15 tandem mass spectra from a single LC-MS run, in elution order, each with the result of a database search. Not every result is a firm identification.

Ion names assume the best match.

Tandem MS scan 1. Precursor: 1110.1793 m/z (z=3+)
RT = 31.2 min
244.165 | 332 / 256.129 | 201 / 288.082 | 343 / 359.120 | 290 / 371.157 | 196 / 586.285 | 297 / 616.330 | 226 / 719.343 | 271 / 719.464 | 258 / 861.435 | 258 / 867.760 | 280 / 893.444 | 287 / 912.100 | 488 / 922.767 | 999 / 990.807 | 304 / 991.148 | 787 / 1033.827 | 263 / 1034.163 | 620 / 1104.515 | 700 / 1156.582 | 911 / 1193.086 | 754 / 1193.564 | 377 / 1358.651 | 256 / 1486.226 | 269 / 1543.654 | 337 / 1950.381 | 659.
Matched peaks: 244.165 is y2 | 616.330 is y6 | 1156.582 is y12 | 893.444 is y18^2 | 1193.086 is y25^2 | 288.082 is b3 | 359.120 is b4 | 1543.654 is b17 | 1104.515 is prec-NH3^3 | 256.129 is int. PAS | 371.157 is int. PASD | 586.285 is int. PASDSK
Suggested sequence: S[+27.9949]DGAPASDSKPGSSEAAPSSKETPAATEAPSSTPK
Posterior probability: 25%
Competing matches: [+27.9949]-SDGAPASDSKPGSSEAAPSSKETPAATEAPSSTPK (prob. 10%); other (prob. 65%)
The peaks do not settle the modification site.
Observed mass: 3327.516 Da

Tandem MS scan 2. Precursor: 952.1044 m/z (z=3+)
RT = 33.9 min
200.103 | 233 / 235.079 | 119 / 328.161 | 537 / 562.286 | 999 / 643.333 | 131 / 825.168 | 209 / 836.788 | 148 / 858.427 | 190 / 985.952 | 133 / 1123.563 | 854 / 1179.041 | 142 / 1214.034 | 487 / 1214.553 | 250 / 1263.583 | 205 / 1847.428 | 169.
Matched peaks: 643.333 is y5 | 858.427 is y7 | 1123.563 is y10 | 562.286 is y10^2 | 985.952 is y18^2 | 1214.034 is y22^2 | 1263.583 is y23^2 | 200.103 is b2 | 328.161 is b3
Suggested sequence: AQQVAEQQSQQEC[+57.0215]GGTPPASQSPFHR at M+1
Posterior probability: 90%
Modified residues: carbamidomethylation on C13 | Organism: Homo sapiens | Observed mass: 2853.291 Da (M+1 peak) | Order not shown by the fragments: A1-Q2, A5-Q8, S9-T16, P17-A19, S20-Q21, S22-R26

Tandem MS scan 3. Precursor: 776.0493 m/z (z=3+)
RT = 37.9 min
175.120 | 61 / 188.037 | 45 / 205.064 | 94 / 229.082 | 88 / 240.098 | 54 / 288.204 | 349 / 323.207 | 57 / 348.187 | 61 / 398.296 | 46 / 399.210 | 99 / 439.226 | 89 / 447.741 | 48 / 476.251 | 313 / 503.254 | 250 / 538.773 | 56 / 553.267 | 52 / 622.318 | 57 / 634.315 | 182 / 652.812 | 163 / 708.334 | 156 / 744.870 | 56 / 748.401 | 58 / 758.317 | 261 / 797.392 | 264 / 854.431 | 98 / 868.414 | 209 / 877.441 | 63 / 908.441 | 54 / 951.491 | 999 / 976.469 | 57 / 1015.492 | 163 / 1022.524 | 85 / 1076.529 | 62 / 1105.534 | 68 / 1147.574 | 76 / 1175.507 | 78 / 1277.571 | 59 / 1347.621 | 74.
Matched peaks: 399.210 is y9^2 | 854.431 is y10 | 951.491 is y11 | 476.251 is y11^2 | 1022.524 is y12 | 229.082 is b2 | 622.318 is b6 | 976.469 is b9 | 1105.534 is b10 | 553.267 is b10^2 | 652.812 is b12^2 | 503.254 is y12-NH3^2 | 1076.529 is y13-NH3 | 538.773 is y13-NH3^2 | 323.207 is int. PPK
Suggested sequence: [+27.9949]-AEPPKAPEQEQAAPGPAAGGEAPK
Posterior probability: 35%
Competing matches: other (prob. 65%)
Observed mass: 2325.126 Da

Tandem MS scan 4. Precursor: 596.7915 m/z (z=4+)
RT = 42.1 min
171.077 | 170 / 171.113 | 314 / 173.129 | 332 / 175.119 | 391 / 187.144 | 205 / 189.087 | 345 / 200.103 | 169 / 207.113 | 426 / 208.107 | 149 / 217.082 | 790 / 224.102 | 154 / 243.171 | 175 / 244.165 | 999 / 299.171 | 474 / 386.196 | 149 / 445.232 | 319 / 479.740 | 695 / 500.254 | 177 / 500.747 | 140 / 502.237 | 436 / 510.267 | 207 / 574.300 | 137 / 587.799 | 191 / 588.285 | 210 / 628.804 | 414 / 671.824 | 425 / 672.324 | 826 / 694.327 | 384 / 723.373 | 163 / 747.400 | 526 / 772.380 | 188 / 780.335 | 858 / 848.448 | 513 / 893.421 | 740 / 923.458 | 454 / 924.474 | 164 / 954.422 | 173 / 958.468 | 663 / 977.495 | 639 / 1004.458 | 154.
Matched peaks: 175.119 is y1 | 386.196 is y6^2 | 500.254 is y8^2 | 672.324 is y12^2 | 772.380 is y14^2 | 694.327 is b6 | 628.804 is b12^2
Suggested sequence: NLHQSNFSLSGAQ[+0.9840]IDDNNPRR
Posterior probability: 80%
Competing matches: other (prob. 20%)
Observed mass: 2383.137 Da

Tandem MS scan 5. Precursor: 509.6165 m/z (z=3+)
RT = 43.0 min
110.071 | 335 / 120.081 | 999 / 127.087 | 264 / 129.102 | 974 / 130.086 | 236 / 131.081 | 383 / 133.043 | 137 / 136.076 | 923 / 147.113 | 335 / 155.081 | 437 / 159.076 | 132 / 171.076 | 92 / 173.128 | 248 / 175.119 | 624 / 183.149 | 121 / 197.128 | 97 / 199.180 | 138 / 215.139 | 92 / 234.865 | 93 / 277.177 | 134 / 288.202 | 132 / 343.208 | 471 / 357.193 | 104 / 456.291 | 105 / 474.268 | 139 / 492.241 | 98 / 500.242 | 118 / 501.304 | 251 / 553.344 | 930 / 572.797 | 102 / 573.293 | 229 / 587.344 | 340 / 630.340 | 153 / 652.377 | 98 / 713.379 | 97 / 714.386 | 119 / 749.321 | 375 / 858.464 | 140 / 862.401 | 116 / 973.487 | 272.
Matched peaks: 175.119 is y1 | 343.208 is y3 | 456.291 is y4 | 553.344 is y5 | 277.177 is y5^2 | 858.464 is b8 | 973.487 is b9 | 127.087 is b2-NH3^2 | 652.377 is b6-H2O
Suggested sequence: LRLEASTSDPLPAR at M+1
Posterior probability: 90%
Modified residues: none | Organism: Homo sapiens | Observed mass: 1525.828 Da (M+1 peak) | Order not shown by the fragments: L1-S8, P12-A13

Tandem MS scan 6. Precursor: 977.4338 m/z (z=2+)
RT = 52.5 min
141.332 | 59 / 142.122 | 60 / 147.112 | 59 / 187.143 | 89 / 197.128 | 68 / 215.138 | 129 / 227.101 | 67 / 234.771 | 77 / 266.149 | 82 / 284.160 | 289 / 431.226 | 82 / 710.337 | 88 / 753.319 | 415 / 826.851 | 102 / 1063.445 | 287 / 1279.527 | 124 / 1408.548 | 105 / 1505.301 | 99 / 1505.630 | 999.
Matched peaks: 147.112 is y1 | 1063.445 is y9 | 1279.527 is y11 | 1408.548 is y12 | 1505.630 is y13 | 753.319 is y13^2 | 826.851 is y14^2 | 215.138 is b2 | 197.128 is b2-H2O | 284.160 is b3-H2O | 431.226 is b4-H2O | 187.143 is a2 | 227.101 is int. PE
Suggested sequence: ITSFPESEGYSYETS[+27.9949]TK
Posterior probability: 15%
Competing matches: ITSFPESEGYS[+27.9949]YETSTK (prob. 15%); ITSFPESEGYSYETST[+27.9949]K (prob. 5%); ITSFPESEGYSYET[+27.9949]STK (prob. 5%); other (prob. 60%)
The peaks do not settle the modification site.
Observed mass: 1952.853 Da

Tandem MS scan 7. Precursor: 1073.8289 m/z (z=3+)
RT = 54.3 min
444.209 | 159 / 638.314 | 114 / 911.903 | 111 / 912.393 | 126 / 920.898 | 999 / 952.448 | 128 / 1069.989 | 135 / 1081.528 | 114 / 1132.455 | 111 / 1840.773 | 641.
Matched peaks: 952.448 is y10 | 1840.773 is y18 | 920.898 is y18^2 | 444.209 is b4 | 1081.528 is b10 | 911.903 is y18-H2O^2 | 912.393 is y18-NH3^2 | 638.314 is int. PTVEPN
Suggested sequence: NVETPTVEPNPSIPTSGEC[+57.0215]QEGTSSSGSLEK at M+1
Posterior probability: 60%
Competing matches: other (prob. 40%)
Observed mass: 3218.465 Da (M+1 peak)

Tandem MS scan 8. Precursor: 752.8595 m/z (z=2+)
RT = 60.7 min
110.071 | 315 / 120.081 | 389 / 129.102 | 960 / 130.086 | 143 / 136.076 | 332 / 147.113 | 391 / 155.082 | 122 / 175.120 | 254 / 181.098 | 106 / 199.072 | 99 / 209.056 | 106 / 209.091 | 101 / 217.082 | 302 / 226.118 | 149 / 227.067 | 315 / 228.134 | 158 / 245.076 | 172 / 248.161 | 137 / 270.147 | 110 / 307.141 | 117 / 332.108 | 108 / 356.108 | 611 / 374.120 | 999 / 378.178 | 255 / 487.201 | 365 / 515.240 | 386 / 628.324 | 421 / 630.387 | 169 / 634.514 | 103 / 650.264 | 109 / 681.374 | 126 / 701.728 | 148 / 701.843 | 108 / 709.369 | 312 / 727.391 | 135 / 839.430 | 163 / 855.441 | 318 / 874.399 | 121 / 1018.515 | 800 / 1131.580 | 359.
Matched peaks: 147.113 is y1 | 307.141 is y2 | 378.178 is y3 | 515.240 is y4 | 628.324 is y5 | 727.391 is y6 | 855.441 is y7 | 1018.515 is y8 | 1131.580 is y9 | 245.076 is b2 | 374.120 is b3 | 487.201 is b4 | 650.264 is b5 | 129.102 is y1-H2O | 130.086 is y1-NH3 | 227.067 is b2-H2O | 356.108 is b3-H2O | 217.082 is a2 | 228.134 is int. QV | 110.071 is H immonium | 136.076 is Y immonium
Suggested sequence: [+42.0106]-DSELYQVLHAC[+57.0215]K
Posterior probability: 85%
Competing matches: other (prob. 15%)
Modified residues: acetylation on the N-terminus and carbamidomethylation on C11 | Organism: Homo sapiens | Observed mass: 1503.704 Da | Order not shown by the fragments: D1-S2

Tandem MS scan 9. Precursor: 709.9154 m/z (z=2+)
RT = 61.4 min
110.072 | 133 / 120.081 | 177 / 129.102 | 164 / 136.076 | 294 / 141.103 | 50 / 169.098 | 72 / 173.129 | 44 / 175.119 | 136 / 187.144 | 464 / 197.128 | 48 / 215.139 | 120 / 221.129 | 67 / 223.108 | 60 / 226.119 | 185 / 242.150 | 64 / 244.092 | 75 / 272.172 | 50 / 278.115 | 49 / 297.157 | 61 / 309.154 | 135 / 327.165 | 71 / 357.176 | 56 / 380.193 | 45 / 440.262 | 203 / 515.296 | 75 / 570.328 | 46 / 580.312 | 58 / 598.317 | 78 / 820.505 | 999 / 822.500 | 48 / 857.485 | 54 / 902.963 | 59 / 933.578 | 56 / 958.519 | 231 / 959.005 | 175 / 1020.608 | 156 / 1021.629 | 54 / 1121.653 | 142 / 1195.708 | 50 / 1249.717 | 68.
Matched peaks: 175.119 is y1 | 272.172 is y2 | 440.262 is y4 | 820.505 is y8 | 933.578 is y9 | 1020.608 is y10 | 1121.653 is y11 | 1249.717 is y13 | 169.098 is b2 | 226.119 is b3 | 297.157 is b4 | 598.317 is b7 | 380.193 is b5-H2O | 580.312 is b7-H2O | 141.103 is a2 | 570.328 is a7 | 197.128 is int. PV | 327.165 is int. PGAT
Suggested sequence: APGATSLPVAIPAPR at M+1
Posterior probability: 99%
Modified residues: none | Organism: Homo sapiens | Observed mass: 1417.816 Da (M+1 peak) | Order not shown by the fragments: A1-P2, P8-I11, P12-A13

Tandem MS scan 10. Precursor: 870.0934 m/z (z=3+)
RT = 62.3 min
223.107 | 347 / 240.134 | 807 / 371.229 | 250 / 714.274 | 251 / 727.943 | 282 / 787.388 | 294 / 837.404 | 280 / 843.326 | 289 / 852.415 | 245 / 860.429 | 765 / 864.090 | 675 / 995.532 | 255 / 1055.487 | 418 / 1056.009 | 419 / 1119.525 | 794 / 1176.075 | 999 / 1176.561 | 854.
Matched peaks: 1055.487 is y17^2 | 1119.525 is y18^2 | 1176.075 is y19^2 | 371.229 is b3 | 1176.561 is y10-H2O | 852.415 is y14-NH3^2 | 240.134 is b2-H2O | 864.090 is prec-H2O^3
Suggested sequence: EKLQEEMLQREEAENTLQSFR
Posterior probability: 35%
Competing matches: other (prob. 65%)
Observed mass: 2607.258 Da

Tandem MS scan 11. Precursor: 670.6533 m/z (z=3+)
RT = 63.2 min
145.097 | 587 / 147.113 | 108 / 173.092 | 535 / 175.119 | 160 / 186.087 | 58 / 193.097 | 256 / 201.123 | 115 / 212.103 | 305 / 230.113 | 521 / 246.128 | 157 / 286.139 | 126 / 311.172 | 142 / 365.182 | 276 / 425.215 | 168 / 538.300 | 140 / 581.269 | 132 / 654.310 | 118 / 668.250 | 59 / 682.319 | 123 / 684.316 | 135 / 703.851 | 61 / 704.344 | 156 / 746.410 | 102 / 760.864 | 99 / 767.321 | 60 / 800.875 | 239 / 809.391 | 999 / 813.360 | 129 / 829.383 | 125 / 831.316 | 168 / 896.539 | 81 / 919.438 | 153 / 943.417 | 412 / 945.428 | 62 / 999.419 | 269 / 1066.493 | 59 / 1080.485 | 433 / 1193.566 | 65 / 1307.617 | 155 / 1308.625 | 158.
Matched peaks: 175.119 is y1 | 581.269 is y4 | 682.319 is y5 | 829.383 is y6 | 943.417 is y7 | 1080.485 is y8 | 1193.566 is y9 | 1307.617 is y10 | 654.310 is y10^2 | 703.851 is y11^2 | 760.864 is y12^2 | 919.438 is y15^2 | 173.092 is b2 | 230.113 is b3 | 809.391 is b15^2 | 212.103 is b3-H2O | 800.875 is b15-NH3^2 | 145.097 is a2 | 311.172 is int. PNV | 425.215 is int. PNVN | 538.300 is int. PNVNI | 1308.625 is y10 isotope
Suggested sequence: TAGYPNVNIHNFTTSW[+31.9898]R
Posterior probability: 85%
Competing matches: other (prob. 15%)
Modified residues: dioxidation on W16 | Observed mass: 2008.938 Da | Order not shown by the fragments: T1-A2, Y4-P5, T14-S15

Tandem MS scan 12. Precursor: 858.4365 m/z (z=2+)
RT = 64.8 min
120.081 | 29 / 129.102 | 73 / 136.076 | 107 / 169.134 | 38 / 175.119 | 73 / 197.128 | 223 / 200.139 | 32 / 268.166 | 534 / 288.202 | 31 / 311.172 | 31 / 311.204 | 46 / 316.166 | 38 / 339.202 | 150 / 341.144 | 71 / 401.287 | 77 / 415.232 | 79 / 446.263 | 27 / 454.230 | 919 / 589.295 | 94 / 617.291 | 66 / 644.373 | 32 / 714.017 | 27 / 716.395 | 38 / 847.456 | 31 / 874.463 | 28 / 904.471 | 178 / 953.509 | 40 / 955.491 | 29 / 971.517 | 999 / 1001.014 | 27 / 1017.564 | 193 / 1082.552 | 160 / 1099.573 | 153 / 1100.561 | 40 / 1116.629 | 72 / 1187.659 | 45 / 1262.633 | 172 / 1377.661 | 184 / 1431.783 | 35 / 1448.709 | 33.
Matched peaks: 175.119 is y1 | 288.202 is y2 | 401.287 is y3 | 644.373 is y5 | 874.463 is y7 | 971.517 is y8 | 1099.573 is y9 | 1262.633 is y10 | 1377.661 is y11 | 1448.709 is y12 | 197.128 is b2 | 268.166 is b3 | 339.202 is b4 | 454.230 is b5 | 617.291 is b6 | 953.509 is y8-H2O | 1082.552 is y9-NH3 | 169.134 is a2 | 589.295 is a6 | 136.076 is Y immonium
Suggested sequence: [+26.0157]-IGAADYQPTEQDILR
Posterior probability: 90%
Modified residues: an acetaldehyde adduct on the N-terminus | Organism: Homo sapiens | Observed mass: 1714.858 Da | Order not shown by the fragments: I1-G2, T9-E10, Q11-D12

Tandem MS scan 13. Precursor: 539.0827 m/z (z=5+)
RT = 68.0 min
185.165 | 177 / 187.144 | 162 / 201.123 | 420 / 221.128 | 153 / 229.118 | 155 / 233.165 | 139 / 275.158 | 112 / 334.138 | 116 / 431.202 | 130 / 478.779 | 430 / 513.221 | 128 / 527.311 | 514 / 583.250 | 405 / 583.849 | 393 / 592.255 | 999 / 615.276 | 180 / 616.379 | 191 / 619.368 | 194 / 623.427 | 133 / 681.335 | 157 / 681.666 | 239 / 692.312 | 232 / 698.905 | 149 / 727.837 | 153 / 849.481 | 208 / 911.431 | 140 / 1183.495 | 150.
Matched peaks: 615.276 is y4 | 513.221 is y8^2 | 1183.495 is y10 | 592.255 is y10^2 | 692.312 is y12^2 | 727.837 is y13^2 | 623.427 is b6 | 478.779 is b9^2 | 527.311 is b10^2 | 583.849 is b11^2 | 619.368 is b12^2 | 583.250 is y10-H2O^2 | 201.123 is int. SL | 334.138 is int. FGE
Suggested sequence: KKGPLVFGEPIAASLGTDGTHYW[+31.9898]SK
Posterior probability: 40%
Competing matches: other (prob. 60%)
Observed mass: 2690.377 Da

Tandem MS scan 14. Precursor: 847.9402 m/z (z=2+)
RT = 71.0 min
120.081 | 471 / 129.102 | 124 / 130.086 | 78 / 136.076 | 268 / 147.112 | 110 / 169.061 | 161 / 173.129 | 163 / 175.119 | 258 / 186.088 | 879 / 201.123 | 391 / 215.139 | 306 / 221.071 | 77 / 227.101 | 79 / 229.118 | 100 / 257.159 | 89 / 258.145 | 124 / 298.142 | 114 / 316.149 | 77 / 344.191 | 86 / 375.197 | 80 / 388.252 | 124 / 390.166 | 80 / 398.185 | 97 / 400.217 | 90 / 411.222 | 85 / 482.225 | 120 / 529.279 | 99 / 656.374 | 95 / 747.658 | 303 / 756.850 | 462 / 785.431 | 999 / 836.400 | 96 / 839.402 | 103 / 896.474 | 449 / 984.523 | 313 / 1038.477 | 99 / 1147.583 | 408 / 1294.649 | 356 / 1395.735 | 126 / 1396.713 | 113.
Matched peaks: 147.112 is y1 | 388.252 is y3 | 785.431 is y6 | 984.523 is y8 | 1147.583 is y9 | 1294.649 is y10 | 186.088 is b2 | 400.217 is b4 | 129.102 is y1-H2O | 130.086 is y1-NH3 | 257.159 is y2-H2O | 258.145 is y2-NH3 | 169.061 is b2-NH3 | 529.279 is b5-H2O | 215.139 is int. LT | 120.081 is F immonium | 136.076 is Y immonium
Suggested sequence: GQLTFYAQPNWIQK at M+1
Posterior probability: 99%
Modified residues: none | Organism: Homo sapiens | Observed mass: 1693.866 Da (M+1 peak) | Order not shown by the fragments: G1-Q2, L3-T4, A7-Q8, P9-W11, I12-Q13

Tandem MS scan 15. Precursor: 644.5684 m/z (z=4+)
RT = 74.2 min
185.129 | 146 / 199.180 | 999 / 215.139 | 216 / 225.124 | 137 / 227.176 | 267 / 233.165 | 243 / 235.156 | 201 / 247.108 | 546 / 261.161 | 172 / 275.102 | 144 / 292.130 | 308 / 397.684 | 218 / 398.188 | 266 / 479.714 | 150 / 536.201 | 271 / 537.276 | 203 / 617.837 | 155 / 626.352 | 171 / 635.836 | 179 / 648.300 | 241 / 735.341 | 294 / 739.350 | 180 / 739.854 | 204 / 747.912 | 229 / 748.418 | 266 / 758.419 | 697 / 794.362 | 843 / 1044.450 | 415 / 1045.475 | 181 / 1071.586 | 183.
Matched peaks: 537.276 is y4 | 794.362 is y6 | 397.684 is y6^2 | 1044.450 is y8 | 227.176 is b2 | 635.836 is b12^2 | 199.180 is a2 | 398.188 is y6^2 isotope
Suggested sequence: LLSTGDDFGKVHLFSYPC[+57.0215]SQFR at M+1
Posterior probability: 60%
Competing matches: other (prob. 40%)
Observed mass: 2574.244 Da (M+1 peak)

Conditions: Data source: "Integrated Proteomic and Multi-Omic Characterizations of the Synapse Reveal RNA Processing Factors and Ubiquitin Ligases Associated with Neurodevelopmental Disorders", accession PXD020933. Species in the dataset: Homo sapiens and Mus musculus. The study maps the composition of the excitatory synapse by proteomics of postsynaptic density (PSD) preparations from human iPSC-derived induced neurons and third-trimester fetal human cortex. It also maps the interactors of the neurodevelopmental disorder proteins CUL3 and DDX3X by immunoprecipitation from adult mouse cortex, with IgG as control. PSD fractionation (sucrose/Triton/deoxycholate) or antibody immunoprecipitation from cortex lysate; SDS-PAGE, gel slices trypsin-digested, peptides extracted, stage-tip desalting; nanoLC (EASY-nLC1200) on Q Exactive Plus Orbitrap. Recorded for this sample: material: fetal cortex; time: third trimester; extract: postsynaptic density fraction. Digestion protease: trypsin. The technique used to fragment the peptides was HCD.